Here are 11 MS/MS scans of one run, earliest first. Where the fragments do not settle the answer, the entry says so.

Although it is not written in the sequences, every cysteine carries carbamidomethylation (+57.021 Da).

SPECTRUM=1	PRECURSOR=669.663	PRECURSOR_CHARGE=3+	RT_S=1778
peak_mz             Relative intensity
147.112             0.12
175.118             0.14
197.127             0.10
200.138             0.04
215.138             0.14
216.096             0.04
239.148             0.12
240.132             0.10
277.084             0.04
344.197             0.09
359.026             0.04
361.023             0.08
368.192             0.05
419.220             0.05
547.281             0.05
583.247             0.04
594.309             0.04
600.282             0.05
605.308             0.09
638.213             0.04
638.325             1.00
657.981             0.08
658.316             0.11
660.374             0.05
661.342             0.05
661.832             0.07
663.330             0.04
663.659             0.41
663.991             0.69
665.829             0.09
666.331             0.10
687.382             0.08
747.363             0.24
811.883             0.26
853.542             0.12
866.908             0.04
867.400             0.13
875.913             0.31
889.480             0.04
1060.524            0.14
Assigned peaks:
175.12 → y1
665.83 → y10(2+)
747.36 → y11(2+)
811.88 → y12(2+)
875.91 → y13(2+)
866.91 → y13-H2O(2+)
867.40 → y13-NH3(2+)
239.15 → b2-H2O
240.13 → b2-NH3
368.19 → b3-NH3
663.66 → parent-H2O(3+)
663.99 → parent-NH3(3+)
666.33 → y10(2+) iso1
Top hit: QKQEYEEQERIELER [0.90]
PTMs: none
Explained intensity: 49%
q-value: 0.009
From protein: MPN domain-containing protein (100120288, A0A7M7J6D4)

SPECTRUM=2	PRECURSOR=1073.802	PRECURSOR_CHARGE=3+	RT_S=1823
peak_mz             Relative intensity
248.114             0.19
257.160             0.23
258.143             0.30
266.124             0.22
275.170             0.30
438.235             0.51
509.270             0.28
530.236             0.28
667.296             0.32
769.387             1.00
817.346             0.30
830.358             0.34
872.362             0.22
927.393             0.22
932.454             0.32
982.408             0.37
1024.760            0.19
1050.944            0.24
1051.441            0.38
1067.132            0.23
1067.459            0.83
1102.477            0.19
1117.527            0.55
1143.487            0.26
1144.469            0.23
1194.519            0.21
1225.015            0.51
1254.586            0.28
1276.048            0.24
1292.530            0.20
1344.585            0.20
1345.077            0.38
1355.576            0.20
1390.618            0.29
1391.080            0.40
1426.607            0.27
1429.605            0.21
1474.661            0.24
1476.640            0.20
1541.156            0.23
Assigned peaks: -
Top hit: no peptide assigned
Part of the spectrum fits: HGATYHYGQGGYHGQEGYHGQYPYAYQK, charge 3, m/z 1073.14; its peaks: b3 266.12, y2 275.17, y3 438.24, y4 509.27, b5 530.24, b6 667.30, y6 769.39, b7 830.36, y7 932.45, y9 1117.53, y10 1254.59, b13 1429.61

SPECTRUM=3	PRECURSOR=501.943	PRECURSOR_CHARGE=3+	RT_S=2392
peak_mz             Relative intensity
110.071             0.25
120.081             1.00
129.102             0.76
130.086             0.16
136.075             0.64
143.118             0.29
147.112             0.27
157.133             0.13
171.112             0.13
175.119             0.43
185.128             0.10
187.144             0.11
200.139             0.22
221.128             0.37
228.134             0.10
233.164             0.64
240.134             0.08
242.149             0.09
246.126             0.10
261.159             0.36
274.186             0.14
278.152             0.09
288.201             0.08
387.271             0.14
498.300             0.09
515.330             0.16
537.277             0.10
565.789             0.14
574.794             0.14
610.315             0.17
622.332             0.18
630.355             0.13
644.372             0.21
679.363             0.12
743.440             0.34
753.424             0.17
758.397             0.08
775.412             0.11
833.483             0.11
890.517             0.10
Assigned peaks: -
Top hit: unidentified

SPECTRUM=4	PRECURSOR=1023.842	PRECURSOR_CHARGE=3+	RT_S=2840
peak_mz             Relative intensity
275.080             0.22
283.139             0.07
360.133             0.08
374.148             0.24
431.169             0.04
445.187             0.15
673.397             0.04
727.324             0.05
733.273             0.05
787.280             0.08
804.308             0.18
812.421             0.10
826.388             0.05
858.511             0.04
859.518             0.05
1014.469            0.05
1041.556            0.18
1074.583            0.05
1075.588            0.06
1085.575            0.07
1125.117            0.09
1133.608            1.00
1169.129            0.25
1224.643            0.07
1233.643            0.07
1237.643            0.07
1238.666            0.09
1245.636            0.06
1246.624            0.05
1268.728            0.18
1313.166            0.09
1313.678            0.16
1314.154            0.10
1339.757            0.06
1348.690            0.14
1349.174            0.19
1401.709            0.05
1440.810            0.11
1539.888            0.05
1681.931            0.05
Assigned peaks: -
Top hit: unidentified

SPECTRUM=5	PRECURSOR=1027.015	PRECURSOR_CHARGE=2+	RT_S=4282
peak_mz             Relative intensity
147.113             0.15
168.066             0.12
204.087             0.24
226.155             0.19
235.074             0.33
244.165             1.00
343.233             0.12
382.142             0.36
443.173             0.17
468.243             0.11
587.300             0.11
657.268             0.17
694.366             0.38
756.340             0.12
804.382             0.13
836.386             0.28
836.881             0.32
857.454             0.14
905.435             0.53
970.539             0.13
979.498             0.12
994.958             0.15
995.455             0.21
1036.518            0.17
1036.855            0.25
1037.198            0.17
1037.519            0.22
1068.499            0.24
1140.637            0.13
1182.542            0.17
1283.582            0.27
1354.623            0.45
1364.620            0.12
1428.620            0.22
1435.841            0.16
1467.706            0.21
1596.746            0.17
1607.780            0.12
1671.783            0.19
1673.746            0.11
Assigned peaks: -
Top hit: no peptide assigned

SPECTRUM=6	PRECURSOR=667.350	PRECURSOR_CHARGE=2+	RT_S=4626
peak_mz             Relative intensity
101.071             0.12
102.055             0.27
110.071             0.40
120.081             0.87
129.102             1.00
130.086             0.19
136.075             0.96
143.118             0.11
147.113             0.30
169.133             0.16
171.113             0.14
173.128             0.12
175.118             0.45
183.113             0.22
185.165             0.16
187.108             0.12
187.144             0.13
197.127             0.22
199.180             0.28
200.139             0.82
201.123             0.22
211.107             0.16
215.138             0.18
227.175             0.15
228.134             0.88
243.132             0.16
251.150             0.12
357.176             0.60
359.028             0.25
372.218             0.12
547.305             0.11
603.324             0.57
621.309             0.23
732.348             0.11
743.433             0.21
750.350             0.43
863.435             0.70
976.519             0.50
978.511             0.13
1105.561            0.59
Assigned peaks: -
Top hit: no peptide assigned

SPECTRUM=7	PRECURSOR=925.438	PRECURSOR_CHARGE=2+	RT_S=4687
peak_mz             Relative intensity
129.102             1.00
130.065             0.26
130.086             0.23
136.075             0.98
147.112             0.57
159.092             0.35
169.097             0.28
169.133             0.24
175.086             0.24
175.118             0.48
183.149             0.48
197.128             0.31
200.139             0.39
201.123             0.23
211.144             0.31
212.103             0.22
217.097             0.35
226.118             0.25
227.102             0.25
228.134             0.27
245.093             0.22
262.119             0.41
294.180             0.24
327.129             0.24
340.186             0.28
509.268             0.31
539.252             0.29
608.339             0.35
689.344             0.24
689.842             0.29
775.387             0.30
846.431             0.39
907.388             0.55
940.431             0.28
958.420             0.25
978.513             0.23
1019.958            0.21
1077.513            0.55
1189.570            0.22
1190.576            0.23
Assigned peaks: -
Top hit: no peptide assigned

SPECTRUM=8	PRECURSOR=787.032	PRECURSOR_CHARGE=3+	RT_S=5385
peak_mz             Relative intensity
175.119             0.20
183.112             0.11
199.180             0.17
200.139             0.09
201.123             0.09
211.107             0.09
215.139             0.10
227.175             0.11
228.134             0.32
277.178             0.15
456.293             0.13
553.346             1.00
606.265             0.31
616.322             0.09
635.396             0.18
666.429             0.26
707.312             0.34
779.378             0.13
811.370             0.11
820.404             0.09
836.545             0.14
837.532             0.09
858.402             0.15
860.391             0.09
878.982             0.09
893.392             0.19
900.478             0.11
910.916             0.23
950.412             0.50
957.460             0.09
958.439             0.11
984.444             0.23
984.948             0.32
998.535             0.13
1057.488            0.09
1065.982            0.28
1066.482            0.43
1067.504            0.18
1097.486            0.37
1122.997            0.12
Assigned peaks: -
Top hit: unknown

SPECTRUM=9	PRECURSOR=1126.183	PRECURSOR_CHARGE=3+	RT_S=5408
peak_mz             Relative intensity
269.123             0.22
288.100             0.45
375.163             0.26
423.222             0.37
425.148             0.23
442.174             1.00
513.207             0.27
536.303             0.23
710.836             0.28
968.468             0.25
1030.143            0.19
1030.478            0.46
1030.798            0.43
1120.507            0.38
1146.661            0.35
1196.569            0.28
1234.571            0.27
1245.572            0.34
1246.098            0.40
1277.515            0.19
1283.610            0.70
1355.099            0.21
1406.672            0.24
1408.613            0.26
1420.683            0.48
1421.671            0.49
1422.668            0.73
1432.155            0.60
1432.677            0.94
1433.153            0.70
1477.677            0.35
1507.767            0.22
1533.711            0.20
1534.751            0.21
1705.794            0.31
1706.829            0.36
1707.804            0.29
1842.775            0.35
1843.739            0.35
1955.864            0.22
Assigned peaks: -
Top hit: no peptide assigned

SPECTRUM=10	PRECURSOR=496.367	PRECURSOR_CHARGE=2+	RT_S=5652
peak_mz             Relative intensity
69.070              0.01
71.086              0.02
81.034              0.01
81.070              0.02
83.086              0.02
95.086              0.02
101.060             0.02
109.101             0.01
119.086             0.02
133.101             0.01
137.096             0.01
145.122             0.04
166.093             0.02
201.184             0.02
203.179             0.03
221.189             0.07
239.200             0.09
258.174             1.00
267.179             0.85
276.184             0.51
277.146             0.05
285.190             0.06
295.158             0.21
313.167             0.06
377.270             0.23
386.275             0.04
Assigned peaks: -
Top hit: none found

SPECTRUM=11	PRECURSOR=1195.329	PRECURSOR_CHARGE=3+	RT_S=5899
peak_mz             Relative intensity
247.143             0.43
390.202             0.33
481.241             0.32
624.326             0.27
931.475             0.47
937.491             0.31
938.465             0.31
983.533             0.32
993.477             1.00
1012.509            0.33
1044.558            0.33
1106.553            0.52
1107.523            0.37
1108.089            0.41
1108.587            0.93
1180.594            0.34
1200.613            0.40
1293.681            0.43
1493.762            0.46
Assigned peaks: -
Top hit: no reliable match

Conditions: The biological source of the sample is Nasonia vitripennis. Peptides were generated by digestion with trypsin. MS/MS acquired on Q Exactive HF.